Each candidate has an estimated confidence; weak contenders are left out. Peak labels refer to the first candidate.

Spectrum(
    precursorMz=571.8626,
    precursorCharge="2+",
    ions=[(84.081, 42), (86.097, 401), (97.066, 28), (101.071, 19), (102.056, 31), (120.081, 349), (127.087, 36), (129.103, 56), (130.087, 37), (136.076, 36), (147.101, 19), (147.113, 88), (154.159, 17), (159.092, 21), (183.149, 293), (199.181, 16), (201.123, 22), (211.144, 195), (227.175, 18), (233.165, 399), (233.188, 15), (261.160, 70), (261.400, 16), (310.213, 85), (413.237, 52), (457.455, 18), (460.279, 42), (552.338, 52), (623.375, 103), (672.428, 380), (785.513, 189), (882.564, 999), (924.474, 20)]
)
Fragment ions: {"147.113": "y1 +K", "460.279": "y4 +EAL", "672.428": "y6 +VI", "785.513": "y7 +L", "882.564": "y8 +P", "261.160": "b2 +FL", "129.103": "y1-H2O", "130.087": "y1-NH3", "233.165": "a2", "183.149": "internal LP-CO", "211.144": "internal LP", "310.213": "internal PLV", "413.237": "internal VIEA", "552.338": "internal PLVIE", "623.375": "internal PLVIEA", "84.081": "Imm-K-NH3", "86.097": "Imm-L/I", "102.056": "Imm-E", "120.081": "Imm-F"}
Proposed peptides: {"FLPLVIEALK": "99%"}
Modified residues: none
Monoisotopic mass: 1141.7111 Da
Bond coverage: 5 of 9
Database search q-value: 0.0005
Neutral mass: 1141.711 Da
Stretches of unproven order: F1-L2, V5-I6, E7-L9

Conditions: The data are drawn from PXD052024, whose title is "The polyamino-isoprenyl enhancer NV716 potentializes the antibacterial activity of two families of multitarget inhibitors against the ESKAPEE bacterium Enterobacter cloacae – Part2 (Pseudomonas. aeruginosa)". This one is from Pseudomonas aeruginosa BWHPSA046. The sample: strain: PAO1; material: total cell lysate; extract: streptavidin enrichment of desthiobiotin-clicked proteins. The peptides come from proteins digested with trypsin. Mass spectrometer used: Q Exactive Plus. Fragment m/z values are singly charged equivalents where a charge could be assigned, and as recorded otherwise.